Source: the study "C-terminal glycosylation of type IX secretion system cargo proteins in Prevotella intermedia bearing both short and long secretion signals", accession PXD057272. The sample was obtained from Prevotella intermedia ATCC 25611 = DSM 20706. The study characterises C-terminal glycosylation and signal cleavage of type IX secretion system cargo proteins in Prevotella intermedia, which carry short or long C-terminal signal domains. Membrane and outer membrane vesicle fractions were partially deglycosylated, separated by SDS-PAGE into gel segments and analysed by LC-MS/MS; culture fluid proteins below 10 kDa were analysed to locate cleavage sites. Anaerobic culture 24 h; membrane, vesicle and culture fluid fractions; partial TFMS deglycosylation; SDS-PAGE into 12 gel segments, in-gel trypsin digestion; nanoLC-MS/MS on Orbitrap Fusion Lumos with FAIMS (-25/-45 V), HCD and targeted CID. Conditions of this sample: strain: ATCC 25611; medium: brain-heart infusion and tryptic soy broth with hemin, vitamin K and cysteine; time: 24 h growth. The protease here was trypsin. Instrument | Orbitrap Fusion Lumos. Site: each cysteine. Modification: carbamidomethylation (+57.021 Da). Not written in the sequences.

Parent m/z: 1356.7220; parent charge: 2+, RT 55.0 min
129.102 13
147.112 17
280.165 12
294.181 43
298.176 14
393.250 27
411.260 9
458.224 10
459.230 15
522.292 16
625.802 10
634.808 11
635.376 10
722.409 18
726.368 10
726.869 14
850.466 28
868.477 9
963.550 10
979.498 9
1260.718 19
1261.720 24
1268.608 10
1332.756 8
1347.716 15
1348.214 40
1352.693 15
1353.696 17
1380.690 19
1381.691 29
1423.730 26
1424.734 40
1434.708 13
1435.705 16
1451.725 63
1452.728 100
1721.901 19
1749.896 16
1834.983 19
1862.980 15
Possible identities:
  QSSRPYLFSNSLAPSIIGASLEVFK at M+1 0.45
  QSSRPYLFSN[+0.9840]SLAPSIIGASLEVFK 0.25
  another sequence or form 0.30
Either deamidation, or the instrument picked a heavier isotope.
Observed mass: 2711.429 Da (M+1 peak)
Marked peaks (best match): 129.10 -> y1-H2O; 147.11 -> y1; 280.17 -> PSI-H2O internal; 294.18 -> y2; 298.18 -> PSI internal; 393.25 -> y3; 411.26 -> PSII internal; 459.23 -> b4; 522.29 -> y4; 635.38 -> y5; 722.41 -> y6; 726.37 -> b13^2+; 726.87 -> b13^2+ 13C; 850.47 -> y8; 963.55 -> y9; 979.50 -> b8; 1260.72 -> y12; 1261.72 -> y12 13C; 1347.72 -> prec-NH3^2+; 1348.21 -> prec-NH3^2+ 13C; 1352.69 -> a12; 1353.70 -> a12 13C; 1380.69 -> b12; 1381.69 -> b12 13C; 1423.73 -> a13; 1424.73 -> a13 13C; 1434.71 -> b13-NH3; 1435.71 -> b13-NH3 13C; 1451.73 -> b13; 1452.73 -> b13 13C; 1862.98 -> y18-NH3